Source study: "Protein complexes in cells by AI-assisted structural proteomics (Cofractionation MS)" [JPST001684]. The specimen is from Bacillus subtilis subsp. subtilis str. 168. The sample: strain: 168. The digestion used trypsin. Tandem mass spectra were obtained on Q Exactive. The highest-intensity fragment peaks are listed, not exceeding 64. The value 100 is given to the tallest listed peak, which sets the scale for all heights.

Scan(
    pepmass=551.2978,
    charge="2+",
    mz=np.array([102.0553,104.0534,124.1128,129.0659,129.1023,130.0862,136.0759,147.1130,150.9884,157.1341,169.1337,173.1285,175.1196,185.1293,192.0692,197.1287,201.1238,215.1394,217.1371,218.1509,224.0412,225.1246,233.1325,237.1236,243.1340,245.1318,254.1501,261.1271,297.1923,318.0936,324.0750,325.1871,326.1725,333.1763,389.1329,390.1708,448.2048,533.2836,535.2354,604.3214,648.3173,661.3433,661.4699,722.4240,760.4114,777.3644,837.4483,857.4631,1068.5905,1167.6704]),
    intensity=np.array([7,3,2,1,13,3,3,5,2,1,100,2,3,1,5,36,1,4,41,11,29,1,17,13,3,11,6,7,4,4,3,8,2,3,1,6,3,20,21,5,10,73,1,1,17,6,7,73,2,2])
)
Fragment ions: 104.05 -> M immonium | 129.07 -> int GA | 169.13 -> int PV-CO | 175.12 -> y1 | 197.13 -> int PV | 217.14 -> a2 | 245.13 -> b2 | 254.15 -> int PVG | 325.19 -> int PVGA | 533.28 -> y4 | 604.32 -> y5 | 661.34 -> y6 | 760.41 -> y7 | 857.46 -> y8
Leading candidate: IMPVGAPNFR - 99%
Monoisotopic mass: 1100.5801 Da
Mass error: +0.9 ppm
Backbone bonds with an ion: 6 of 9
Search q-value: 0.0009
Measured neutral mass: 1100.581 Da
Peptide ends: one end was not made by the enzyme
Residues whose order the peaks leave open: I1-M2, P7-F9